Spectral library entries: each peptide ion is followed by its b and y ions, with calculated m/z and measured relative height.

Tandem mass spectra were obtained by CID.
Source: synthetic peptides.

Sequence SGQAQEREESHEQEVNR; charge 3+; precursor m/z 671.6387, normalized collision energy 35
273.119 8 b3
289.162 6 y2
344.156 8 b4
379.183 1 b7++
388.230 24 y3
456.220 41 y7++
472.215 2 b5
499.736 63 y8++
508.226 3 b9++
517.273 31 y4
551.742 4 b10++
564.257 13 y9++
601.258 5 b6
620.271 41 b11++
628.779 17 y10++
645.331 87 y5
684.792 52 b12++
706.829 41 y11++
748.822 34 b13++
757.359 11 b7
771.351 33 y12++
774.374 100 y6
813.343 35 b14++
835.380 44 y13++
862.877 28 b15++
870.898 95 y14++
886.401 18 b8
911.433 19 y7
919.899 22 b16++
934.928 12 y15++
963.438 4 y16++
998.465 15 y8
1015.444 70 b9
1102.476 27 b10
1127.508 2 y9
1239.535 4 b11
1256.550 1 y10

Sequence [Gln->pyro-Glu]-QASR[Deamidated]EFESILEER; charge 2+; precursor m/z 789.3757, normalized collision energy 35
270.108 3 b3
304.162 30 y2
416.677 1 b7++
427.194 4 b4
433.204 66 y3
516.735 2 b9++
546.288 100 y4
556.236 25 b5
654.825 7 y10++
659.372 21 y5
698.341 9 y11++
702.320 3 b12++
703.305 20 b6
746.404 80 y6
832.347 45 b7
875.447 30 y7
919.379 6 b8
1022.515 42 y8
1032.463 14 b9
1145.547 41 b10
1151.558 26 y9
1274.590 23 b11
1403.633 4 b12

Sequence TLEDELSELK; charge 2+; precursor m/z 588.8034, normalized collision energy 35
215.139 21 b2
260.197 9 y2
344.182 6 b3
389.239 5 y3
417.216 1 y7++
459.209 4 b4
476.271 18 y4
481.737 3 y8++
538.280 5 y9++
701.335 7 b6
718.398 6 y6
788.367 5 b7
833.425 23 y7
917.410 5 b8
962.468 100 y8
1030.494 6 b9

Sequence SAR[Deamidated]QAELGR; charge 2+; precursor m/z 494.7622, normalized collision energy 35
159.076 5 b2
175.119 3 y1
232.140 30 y2
273.156 6 y5++
316.162 19 b3
337.185 5 y6++
345.224 28 y3
407.706 21 b8++
415.728 100 y7++
444.220 9 b4
451.246 4 y8++
474.267 36 y4
515.257 9 b5
545.304 47 y5
644.300 8 b6
673.363 81 y6
757.384 10 b7
814.405 6 b8
830.448 5 y7

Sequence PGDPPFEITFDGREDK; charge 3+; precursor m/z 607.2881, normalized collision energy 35
262.140 3 y2
270.108 12 b3
302.656 2 y5++
367.161 2 b4
433.704 2 y7++
464.214 1 b5
484.228 3 y8++
540.770 5 y9++
719.332 3 y6
727.352 10 y12++
740.325 7 b7
775.878 100 y13++
779.862 9 b14++
833.391 16 y14++
837.376 7 b15++
853.409 3 b8
861.902 22 y15++
866.400 4 y7
967.448 3 y8
1216.552 1 b11

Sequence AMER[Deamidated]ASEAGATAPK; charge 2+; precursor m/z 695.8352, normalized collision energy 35
244.166 54 y2
315.203 27 y3
332.127 17 b3
388.666 6 b7++
416.250 13 y4
452.695 1 b9++
487.287 28 y5
488.214 6 b10++
489.213 17 b4
530.275 28 y11++
538.737 7 b11++
544.309 49 y6
560.250 31 b5
574.256 16 b12++
594.796 36 y12++
615.346 91 y7
647.282 49 b6
660.317 19 y13++
744.389 70 y8
776.324 18 b7
831.421 95 y9
847.361 15 b8
902.458 100 y10
904.383 7 b9
975.420 6 b10
1059.543 49 y11
1076.468 24 b11
1147.505 59 b12
1188.585 4 y12
1244.558 3 b13